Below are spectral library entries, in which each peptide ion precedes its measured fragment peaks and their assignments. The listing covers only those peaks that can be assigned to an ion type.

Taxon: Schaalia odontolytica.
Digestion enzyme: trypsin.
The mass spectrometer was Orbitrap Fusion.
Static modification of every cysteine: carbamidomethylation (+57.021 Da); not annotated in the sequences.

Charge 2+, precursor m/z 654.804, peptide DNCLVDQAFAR
133.043/823 "immonium C(cam)"
175.119/463 "y1"
230.077/762 "b2"
246.126/615 "int CL-CO"
246.155/351 "y2"
274.122/383 "int CL"
373.081/394 "b3-NH3"
390.107/2246 "b3"
393.224/547 "y3"
464.261/985 "y4"
503.190/437 "b4"
575.294/441 "y5-NH3"
592.319/2905 "y5"
690.318/274 "y6-NH3"
707.346/7944 "y6"
806.415/10000 "y7"
919.499/5405 "y8"
1079.529/2115 "y9"
Conf.: 0.99

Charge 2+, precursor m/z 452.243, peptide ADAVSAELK
129.102/562 "y1-H2O"
147.113/988 "y1"
159.076/2252 "a2"
187.071/2891 "b2"
258.108/2394 "b3"
260.196/1913 "y2"
288.118/2035 "int SAE"
339.164/710 "b4-H2O"
371.229/770 "y3-H2O"
389.240/570 "y3"
401.204/611 "int SAEL"
460.276/1167 "y4"
547.308/10000 "y5"
646.377/4214 "y6"
717.414/6216 "y7"
832.440/2446 "y8"
Conf.: 0.99